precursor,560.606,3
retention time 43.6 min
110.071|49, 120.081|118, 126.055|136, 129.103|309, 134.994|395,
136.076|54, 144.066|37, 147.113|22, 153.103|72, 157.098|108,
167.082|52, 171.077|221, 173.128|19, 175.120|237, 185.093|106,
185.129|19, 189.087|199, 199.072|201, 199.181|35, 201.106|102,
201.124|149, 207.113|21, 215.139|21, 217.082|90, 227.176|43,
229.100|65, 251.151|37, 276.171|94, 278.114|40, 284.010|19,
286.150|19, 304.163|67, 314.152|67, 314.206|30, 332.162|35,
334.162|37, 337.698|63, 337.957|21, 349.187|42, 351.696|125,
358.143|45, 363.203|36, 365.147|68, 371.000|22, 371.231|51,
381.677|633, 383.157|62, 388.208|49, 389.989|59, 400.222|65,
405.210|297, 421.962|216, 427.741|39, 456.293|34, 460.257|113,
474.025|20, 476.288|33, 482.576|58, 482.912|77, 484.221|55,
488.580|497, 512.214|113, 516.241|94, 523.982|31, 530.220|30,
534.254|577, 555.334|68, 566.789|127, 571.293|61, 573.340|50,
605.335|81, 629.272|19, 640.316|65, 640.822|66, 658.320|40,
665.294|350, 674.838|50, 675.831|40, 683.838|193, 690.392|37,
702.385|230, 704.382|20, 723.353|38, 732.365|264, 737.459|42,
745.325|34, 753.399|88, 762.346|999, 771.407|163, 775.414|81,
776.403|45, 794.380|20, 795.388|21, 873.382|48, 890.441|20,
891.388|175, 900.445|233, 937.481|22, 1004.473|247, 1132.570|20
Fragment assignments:
ion	m/z
y(1) +R	175.120
y(2) +E	304.163
y(3) +T	405.210
y(4) +E	534.254
y(5) +M	665.294
y(6) +P	762.346
y(6)++	381.677
y(7) +E	891.388
y(8) +L	1004.473
y(9) +K	1132.570
y(9)++	566.789
y(11)++ +SF	683.838
y(12)++ +P	732.365
y(12)+++	488.580
b(2) +ES	217.082
y(2)-H2O	286.150
y(4)-H2O	516.241
y(6)-NH3	745.325
y(7)-H2O	873.382
y(11)-H2O++	674.838
y(12)-H2O++	723.353
b(2)-H2O	199.072
b(4)-H2O	383.157
b(6)-H2O	658.320
b(7)-H2O	771.407
b(8)-H2O	900.445
a(2)	189.087
int SP-CO	157.098
int SP-H2O	167.082
int SP	185.093
int PM-CO	201.106
int PM	229.100
int FK	276.171
int PSF-H2O	314.152
int PSF	332.162
int EPM	358.143
int SFK	363.203
int KLE	371.231
int PSFK	460.257
int SFKL	476.288
int PSFKL	573.340
int PSFKLE	702.385
imm F	120.081
First choice: ESPSFKLEPMETER, near certain, 99%
Mods: none; Elemental formula: C72H114N18O26S; Explained intensity: 66%; Bonds covered: 11 of 13; Precursor neutral mass: 1678.796 Da

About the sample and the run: Species of origin: Homo sapiens. Enzyme: trypsin. MS/MS fragmentation: HCD.